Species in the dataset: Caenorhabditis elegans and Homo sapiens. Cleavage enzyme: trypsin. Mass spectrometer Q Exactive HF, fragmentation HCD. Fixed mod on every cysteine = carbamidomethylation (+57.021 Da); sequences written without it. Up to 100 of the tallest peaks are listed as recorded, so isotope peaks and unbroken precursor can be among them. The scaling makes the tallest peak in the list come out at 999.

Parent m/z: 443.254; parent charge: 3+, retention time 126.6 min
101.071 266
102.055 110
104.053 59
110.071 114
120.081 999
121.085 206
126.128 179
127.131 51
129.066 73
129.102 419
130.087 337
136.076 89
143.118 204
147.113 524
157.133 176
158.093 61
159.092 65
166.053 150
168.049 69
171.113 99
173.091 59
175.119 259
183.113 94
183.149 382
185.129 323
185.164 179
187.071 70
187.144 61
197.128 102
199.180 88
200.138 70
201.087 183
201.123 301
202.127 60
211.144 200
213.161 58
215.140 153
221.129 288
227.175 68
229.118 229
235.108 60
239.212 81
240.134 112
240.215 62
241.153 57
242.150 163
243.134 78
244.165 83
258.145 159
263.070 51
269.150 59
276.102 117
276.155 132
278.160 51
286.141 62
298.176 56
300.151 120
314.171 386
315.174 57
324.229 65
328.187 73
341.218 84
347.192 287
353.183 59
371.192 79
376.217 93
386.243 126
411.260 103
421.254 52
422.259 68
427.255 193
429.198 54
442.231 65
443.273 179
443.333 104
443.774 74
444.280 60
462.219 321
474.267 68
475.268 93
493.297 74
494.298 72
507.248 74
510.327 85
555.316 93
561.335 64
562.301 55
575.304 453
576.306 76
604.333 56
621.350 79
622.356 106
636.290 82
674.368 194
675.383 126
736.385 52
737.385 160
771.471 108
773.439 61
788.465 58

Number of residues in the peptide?
Peptide length = 12 residues.

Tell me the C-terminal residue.
K = lysine.

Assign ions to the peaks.
m/z 147.11: y(1) +K
m/z 276.16: y(2) +E
m/z 347.19: y(3) +A
m/z 462.22: y(4) +D
m/z 575.30: y(5) +L
m/z 674.37: y(6) +V
m/z 773.44: y(7) +V
m/z 185.13: b(2) +LA
m/z 314.17: b(3) +E
m/z 427.26: b(4) +L
m/z 555.32: b(5) +Q
m/z 129.10: y(1)-H2O
m/z 130.09: y(1)-NH3
m/z 258.15: y(2)-H2O
m/z 157.13: a(2)
m/z 328.19: int(VLD)
m/z 341.22: int(LQV)
m/z 353.18: int(ELQ-H2O)
m/z 371.19: int(ELQ)
m/z 429.20: int(LDAE)
m/z 442.23: int(AELQ)
m/z 101.07: imm. Q
m/z 102.06: imm. E
m/z 315.17: b(3) isotope
m/z 576.31: y(5) isotope

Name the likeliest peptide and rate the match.
LAELQVVLDAEK
Assignment confidence: very strong

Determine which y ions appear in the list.
y1, y2, y3, y4, y5, y6 and y7.

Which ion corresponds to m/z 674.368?
It is y(6) at m/z 674.368: the last 6 residues (VLDAEK), charge 1+.

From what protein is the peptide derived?
Ribosome-binding protein 1 (tcc-1, Q9GRZ9, Caenorhabditis elegans), residues 462 to 473.

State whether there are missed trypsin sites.
It has none.